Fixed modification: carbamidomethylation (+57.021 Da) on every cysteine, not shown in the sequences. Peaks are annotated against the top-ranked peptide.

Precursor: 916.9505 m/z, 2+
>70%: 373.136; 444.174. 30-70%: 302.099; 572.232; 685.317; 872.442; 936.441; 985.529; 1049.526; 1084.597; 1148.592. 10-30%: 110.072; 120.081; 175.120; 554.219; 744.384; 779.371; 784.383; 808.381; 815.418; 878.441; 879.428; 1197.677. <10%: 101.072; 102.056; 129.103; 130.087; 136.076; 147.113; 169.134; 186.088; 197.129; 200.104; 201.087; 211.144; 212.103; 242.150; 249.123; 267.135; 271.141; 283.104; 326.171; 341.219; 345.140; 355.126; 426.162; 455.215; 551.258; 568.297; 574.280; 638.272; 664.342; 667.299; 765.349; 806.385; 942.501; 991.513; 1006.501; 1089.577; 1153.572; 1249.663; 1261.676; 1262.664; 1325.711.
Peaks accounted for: 175.12 y1 +R, 638.27 y5, 808.38 y7 +GI, 879.43 y8 +A, 936.44 y9 +G, 1049.53 y10 +I, 1148.59 y11 +V, 1261.68 y12 +I, 302.10 b3 +[Formyl]-TGD, 373.14 b4 +A, 444.17 b5 +A, 572.23 b6 +Q, 685.32 b7 +I, 784.38 b8 +V, 574.28 y5-64, 744.38 y7-64, 815.42 y8-64, 872.44 y9-64, 985.53 y10-64, 1084.60 y11-64, 1197.68 y12-64, 355.13 b4-18, 426.16 b5-18, 554.22 b6-18, 102.06 a1, 345.14 a4, 186.09 GAG internal, 200.10 AQ internal, 242.15 QI internal, 271.14 AAQ internal, 341.22 QIV internal, 101.07 immonium Q
Best match: [Formyl]-TGDAAQIVIGAGINM[Oxidation]AMR
Conf.: uncertain
Next best: [Formyl]-TGDAAQIVIGAGINMAM[Oxidation]R, outside chance; T[Formyl]GDAAQIVIGAGINMAM[Oxidation]R, outside chance
These differ only in where the modification sits.
Taxon: Escherichia coli
Precursor neutral mass: 1831.886 Da

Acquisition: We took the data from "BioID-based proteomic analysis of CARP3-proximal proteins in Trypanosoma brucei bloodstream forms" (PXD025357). The sample analysed here came from Trypanosoma brucei. BioID streptavidin enrichment; short SDS-PAGE single band, reduction, alkylation, in-gel trypsin digest; nanoLC C18 108 min gradient on Q Exactive, positive mode, top-12 data-dependent HCD. Sample conditions: material: cells; time: bloodstream form. Enzymatic digestion was performed using trypsin. The measurements were made on Q Exactive. These are deconvoluted peaks, so an ion of higher charge, the precursor included, can appear at its 1+ m/z.